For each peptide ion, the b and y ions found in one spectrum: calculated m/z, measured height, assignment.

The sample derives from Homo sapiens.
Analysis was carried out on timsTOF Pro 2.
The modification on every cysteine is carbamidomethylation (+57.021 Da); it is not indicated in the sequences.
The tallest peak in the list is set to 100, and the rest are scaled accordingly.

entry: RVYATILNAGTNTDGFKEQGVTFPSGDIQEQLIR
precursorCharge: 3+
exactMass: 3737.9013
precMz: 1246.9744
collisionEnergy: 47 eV
ions:
  1242.630: 100  # b23^2+
  490.277: 51  # b4
  1125.082: 49  # y20^2+
  1291.156: 48  # b24^2+
  1014.558: 33  # y8
  1255.664: 29  # y11
  1002.573: 29  # b9
  704.409: 28  # b6
  899.531: 22  # y7
  1158.611: 5  # y10

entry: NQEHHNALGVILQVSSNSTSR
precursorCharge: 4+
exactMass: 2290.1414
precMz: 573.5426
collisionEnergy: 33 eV
ions:
  663.849: 100  # b12^2+
  450.231: 87  # y4
  738.338: 87  # y7
  472.720: 80  # b8^2+
  1001.455: 80  # b9
  416.178: 77  # b7^2+
  501.231: 65  # b9^2+
  965.465: 63  # y9
  607.307: 56  # b11^2+
  550.765: 53  # b10^2+
  651.306: 44  # y6
  837.406: 35  # y8
  564.274: 33  # y5
  1100.523: 25  # b10
  831.349: 7  # b7

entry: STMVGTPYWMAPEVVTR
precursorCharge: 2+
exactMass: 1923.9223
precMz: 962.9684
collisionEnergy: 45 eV
ions:
  700.399: 100  # y6
  771.436: 70  # y7
  320.127: 65  # b3
  1348.672: 55  # y11
  902.476: 54  # y8
  1088.556: 50  # y9
  419.196: 37  # b4
  276.167: 25  # y2
  837.381: 23  # b8
  1225.538: 22  # b11
  577.265: 20  # b6
  474.303: 20  # y4
  375.235: 20  # y3
  1023.460: 19  # b9
  476.217: 17  # b5
  674.318: 16  # b7
  1449.719: 13  # y12
  1251.619: 12  # y10
  1506.741: 10  # y13
  1605.809: 5  # y14
  1154.501: 3  # b10

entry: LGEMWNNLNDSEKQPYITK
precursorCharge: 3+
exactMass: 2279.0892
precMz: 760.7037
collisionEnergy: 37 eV
ions:
  925.458: 100  # y15^2+
  830.375: 90  # b14^2+
  248.160: 85  # y2
  431.196: 69  # b4
  990.978: 69  # y16^2+
  661.833: 64  # y11^2+
  775.396: 60  # y13^2+
  718.375: 57  # y12^2+
  300.155: 49  # b3
  621.361: 46  # y5
  375.213: 40  # y6^2+
  845.361: 39  # b7
  832.418: 37  # y14^2+
  1006.557: 37  # y8
  617.275: 37  # b5
  1084.010: 29  # y18^2+
  958.445: 29  # b8
  749.419: 26  # y6
  877.514: 18  # y7
  311.184: 5  # y5^2+

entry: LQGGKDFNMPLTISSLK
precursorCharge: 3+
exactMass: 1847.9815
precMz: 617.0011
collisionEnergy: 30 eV
ions:
  804.427: 100  # y15^2+
  858.529: 81  # y8
  648.393: 55  # y6
  495.289: 52  # y9^2+
  860.426: 49  # b8
  601.305: 43  # b11^2+
  434.261: 43  # y4
  795.403: 43  # b15^2+
  868.456: 41  # y16^2+
  484.288: 41  # b5
  430.717: 38  # b8^2+
  989.570: 38  # y9
  496.237: 37  # b9^2+
  625.844: 34  # y11^2+
  429.768: 31  # y8^2+
  242.150: 28  # b2
  746.383: 27  # b7
  347.229: 24  # y3
  599.315: 23  # b6
  547.345: 23  # y5
  761.477: 23  # y7
  1365.708: 21  # y12
  991.467: 21  # b9
  356.193: 20  # b4
  1103.613: 19  # y10
  544.763: 11  # b10^2+

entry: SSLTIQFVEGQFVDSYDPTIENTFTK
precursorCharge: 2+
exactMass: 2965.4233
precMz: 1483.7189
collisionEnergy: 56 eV
ions:
  876.483: 100  # b8
  1436.742: 100  # b13
  1062.547: 84  # b10
  1050.547: 81  # y9
  1530.696: 69  # y13
  1551.769: 45  # b14

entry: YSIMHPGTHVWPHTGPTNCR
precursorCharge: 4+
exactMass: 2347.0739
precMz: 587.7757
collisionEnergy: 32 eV
ions:
  704.314: 100  # y6
  858.905: 99  # y15^2+
  471.714: 80  # y8^2+
  1039.474: 71  # y9
  731.344: 56  # y12^2+
  703.837: 55  # b12^2+
  613.280: 55  # y10^2+
  562.271: 51  # b10^2+
  810.378: 51  # y14^2+
  655.311: 49  # b11^2+
  632.286: 47  # b5
  365.173: 45  # b6^2+
  647.293: 44  # y5
  851.401: 40  # b15^2+
  729.339: 38  # b6
  550.240: 35  # y4
  942.421: 30  # y8
  324.150: 29  # y5^2+
  1049.497: 29  # y18^2+
  251.103: 25  # b2
  805.362: 25  # y7
  364.187: 24  # b3
  403.185: 23  # y7^2+
  1024.467: 16  # b9
  1225.553: 16  # y10
  887.408: 14  # b8
  520.241: 12  # y9^2+
  1324.621: 9  # y11

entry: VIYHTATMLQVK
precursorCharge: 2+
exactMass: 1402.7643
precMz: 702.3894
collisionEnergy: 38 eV
ions:
  614.330: 100  # b5
  917.455: 81  # b8
  1257.666: 79  # b11
  786.414: 75  # b7
  487.324: 74  # y4
  719.412: 72  # y6
  891.497: 62  # y8
  1028.556: 60  # y9
  1158.598: 56  # b10
  1191.619: 22  # y10

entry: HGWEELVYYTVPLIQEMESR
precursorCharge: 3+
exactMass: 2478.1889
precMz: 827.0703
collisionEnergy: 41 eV
ions:
  1102.556: 100  # y9
  851.405: 53  # b7
  1014.468: 48  # b8
  551.782: 46  # y9^2+
  752.336: 38  # b6
  892.419: 27  # y7
  779.335: 27  # y6
  507.738: 20  # b8^2+
  639.793: 20  # b10^2+
  1377.647: 19  # b11
  320.130: 19  # b5^2+
  1005.503: 18  # y8
  1302.672: 14  # y11
  376.672: 14  # b6^2+
  737.854: 13  # b12^2+
  651.277: 13  # y5
  589.269: 12  # b9^2+
  979.488: 12  # b16^2+
  1201.625: 11  # y10
  1177.531: 11  # b9
  391.194: 11  # y3
  639.252: 10  # b5
  381.167: 8  # b3
  522.234: 8  # y4
  426.206: 8  # b7^2+
  1465.736: 3  # y12
  1278.579: 3  # b10
  985.501: 2  # y16^2+
  510.210: 1  # b4

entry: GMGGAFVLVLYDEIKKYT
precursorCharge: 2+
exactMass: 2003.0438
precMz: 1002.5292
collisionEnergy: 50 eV
ions:
  896.472: 100  # y7
  411.224: 61  # y3
  521.218: 57  # b6
  620.286: 56  # b7
  1384.772: 53  # y11
  945.523: 52  # b10
  652.403: 50  # y5
  374.149: 49  # b5
  1271.688: 48  # y10
  832.439: 44  # b9
  1223.613: 37  # b12
  733.370: 37  # b8
  1172.620: 31  # y9
  539.319: 30  # y4
  781.445: 26  # y6
  1059.536: 21  # y8

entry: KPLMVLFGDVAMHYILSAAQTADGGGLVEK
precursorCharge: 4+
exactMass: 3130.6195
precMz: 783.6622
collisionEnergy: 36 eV
ions:
  720.381: 100  # b13^2+
  774.399: 81  # y8
  537.775: 71  # y11^2+
  858.454: 70  # b15^2+
  550.812: 69  # b10^2+
  659.372: 68  # y7
  994.031: 68  # b18^2+
  845.436: 67  # y9
  473.746: 64  # y10^2+
  708.870: 62  # y15^2+
  958.512: 62  # b17^2+
  573.293: 62  # y12^2+
  501.278: 59  # b9^2+
  1100.617: 55  # b10
  602.351: 55  # y6
  914.996: 51  # b16^2+
  946.484: 48  # y10
  682.432: 45  # b6
  801.912: 45  # b14^2+
  1029.549: 45  # b19^2+
  470.280: 44  # b4
  1001.549: 44  # b9
  1093.579: 43  # b20^2+
  1144.103: 43  # b21^2+
  569.348: 40  # b5
  1145.580: 36  # y12
  829.500: 32  # b7
  1074.543: 21  # y11
  1152.070: 15  # y23^2+
  375.224: 14  # y3
  651.851: 6  # b12^2+
  1416.733: 6  # y15

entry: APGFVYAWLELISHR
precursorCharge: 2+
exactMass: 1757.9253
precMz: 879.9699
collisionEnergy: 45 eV
ions:
  754.421: 100  # y6
  399.210: 92  # y3
  312.178: 82  # y2
  1053.584: 75  # y8
  472.255: 67  # b5
  706.356: 58  # b7
  1005.519: 54  # b9
  867.505: 44  # y7
  512.294: 37  # y4
  635.319: 36  # b6
  1287.684: 36  # y10
  1124.621: 29  # y9
  373.187: 27  # b4
  1134.562: 23  # b10
  625.378: 17  # y5
  892.435: 15  # b8
  1386.753: 13  # y11

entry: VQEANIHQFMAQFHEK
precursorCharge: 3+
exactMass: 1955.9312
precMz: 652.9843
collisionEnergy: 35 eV
ions:
  865.409: 100  # y14^2+
  651.806: 77  # y10^2+
  228.134: 68  # b2
  519.247: 64  # y8^2+
  792.400: 55  # b7
  765.370: 54  # y12^2+
  413.214: 53  # y3
  890.419: 52  # y7
  1165.546: 45  # y9
  357.177: 41  # b3
  759.378: 39  # y6
  1302.605: 38  # y10
  1037.487: 38  # y8
  841.399: 36  # b14^2+
  800.888: 31  # y13^2+
  560.283: 26  # y4